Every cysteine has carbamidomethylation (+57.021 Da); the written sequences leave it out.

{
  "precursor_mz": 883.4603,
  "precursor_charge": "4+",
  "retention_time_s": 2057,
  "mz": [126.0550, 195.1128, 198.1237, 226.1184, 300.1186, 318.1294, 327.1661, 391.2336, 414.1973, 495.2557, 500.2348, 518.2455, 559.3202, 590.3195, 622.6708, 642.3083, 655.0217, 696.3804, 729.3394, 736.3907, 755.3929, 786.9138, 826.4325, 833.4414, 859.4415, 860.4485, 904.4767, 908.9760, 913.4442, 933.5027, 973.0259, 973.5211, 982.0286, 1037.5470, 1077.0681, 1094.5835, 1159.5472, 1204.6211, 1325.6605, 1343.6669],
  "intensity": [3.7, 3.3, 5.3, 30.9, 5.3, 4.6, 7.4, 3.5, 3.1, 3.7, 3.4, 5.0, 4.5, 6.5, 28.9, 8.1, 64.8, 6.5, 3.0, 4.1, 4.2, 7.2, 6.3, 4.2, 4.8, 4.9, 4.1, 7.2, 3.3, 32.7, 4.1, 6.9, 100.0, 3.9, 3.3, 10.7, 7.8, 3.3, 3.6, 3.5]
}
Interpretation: TSELSPQTSVELAPQPPPVTGPIGSGVAHHANQVK (90%)
Intensity explained: 90%
Bonds covered: 14 of 34
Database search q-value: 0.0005
Measured neutral mass: 3529.812 Da
Residues whose order the peaks leave open: T1-E3, L4-S5, P6-E11, L12-A13, P14-Q15, P18-V19, G21-I23, G24-V27, A31-K35
Identified fragments: 982.0286: y20++, 655.0217: y20+++, 933.5027: y19++, 226.1184: int. PQ, 622.6708: y19+++, 1094.5835: y22++, 642.3083: int. PQTSVE, 1159.5472: b11, 327.1661: int. PQT, 786.9138: y16++, 973.5211: y20-NH3++, 696.3804: y6, 590.3195: y18+++, 198.1237: int. PQ-CO, 300.1186: b3-H2O, 518.2455: b5, 318.1294: b3, 559.3202: y5, 833.4414: y7, 736.3907: y15++, 904.4767: y8, 973.0259: y20-H2O++, 1037.5470: y21-NH3++, 1325.6605: b13-H2O, 391.2336: int. PPPV, 1343.6669: b13, 500.2348: b5-H2O, 1204.6211: y12, 195.1128: int. PP, 414.1973: int. SPQT

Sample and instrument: The protein sample was treated with trypsin for digestion. The instrument was Orbitrap Fusion.